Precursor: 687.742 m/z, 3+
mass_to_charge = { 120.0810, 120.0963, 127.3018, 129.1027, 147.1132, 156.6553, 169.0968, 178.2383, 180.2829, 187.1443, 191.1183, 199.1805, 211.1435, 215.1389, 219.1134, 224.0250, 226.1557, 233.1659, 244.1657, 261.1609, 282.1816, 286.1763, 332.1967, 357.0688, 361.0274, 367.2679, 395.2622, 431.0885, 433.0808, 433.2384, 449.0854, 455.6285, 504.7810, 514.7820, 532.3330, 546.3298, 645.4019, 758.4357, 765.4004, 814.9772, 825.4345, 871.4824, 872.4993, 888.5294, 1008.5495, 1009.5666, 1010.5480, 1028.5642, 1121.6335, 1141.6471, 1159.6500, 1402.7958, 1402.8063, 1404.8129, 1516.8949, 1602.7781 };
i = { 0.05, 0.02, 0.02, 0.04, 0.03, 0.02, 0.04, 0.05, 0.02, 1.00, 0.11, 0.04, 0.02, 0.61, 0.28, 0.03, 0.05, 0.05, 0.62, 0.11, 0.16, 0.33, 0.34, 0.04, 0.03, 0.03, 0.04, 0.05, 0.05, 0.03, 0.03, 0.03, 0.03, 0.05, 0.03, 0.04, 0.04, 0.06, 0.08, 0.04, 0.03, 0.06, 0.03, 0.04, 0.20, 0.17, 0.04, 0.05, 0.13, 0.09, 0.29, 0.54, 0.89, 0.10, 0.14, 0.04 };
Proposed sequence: TLAFLLPALIHIDGQTIPK
Reliability: 99%
Next best: none found
Mods: none
Elemental formula: C98H161N23O25
Calculated monoisotopic mass: 2060.2034 Da
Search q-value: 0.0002
Taxon: Trichoplusia ni
Neutral mass: 2060.204 Da
Peak labels: 120.0810 (immonium F), 129.1027 (y1-H2O), 147.1132 (y1), 169.0968 (internal PA), 187.1443 (a2), 191.1183 (internal AF-CO), 211.1435 (internal LP), 215.1389 (b2), 219.1134 (internal AF), 226.1557 (y2-H2O), 233.1659 (internal FL-CO), 244.1657 (y2), 261.1609 (internal FL), 282.1816 (internal LPA), 286.1763 (b3), 332.1967 (internal LAF), 395.2622 (internal LLPA), 504.7810 (y9^2+), 546.3298 (b5), 871.4824 (y8), 888.5294 (y16^2+), 1008.5495 (y9), 1121.6335 (y10), 1402.8063 (y13)

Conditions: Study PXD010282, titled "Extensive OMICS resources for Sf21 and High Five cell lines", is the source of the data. Species listed for the study: Spodoptera frugiperda and Trichoplusia ni. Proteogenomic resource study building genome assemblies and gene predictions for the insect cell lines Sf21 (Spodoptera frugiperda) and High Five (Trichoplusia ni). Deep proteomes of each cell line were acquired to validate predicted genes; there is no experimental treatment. The sample: strain: High Five; material: cells; extract: tryptic peptides, high pH reversed-phase prefractionated; method: MaxQuant Andromeda peak list, HCD FTMS. Enzyme: trypsin. Where isotope peaks gave a fragment's charge, it was converted to its singly charged m/z.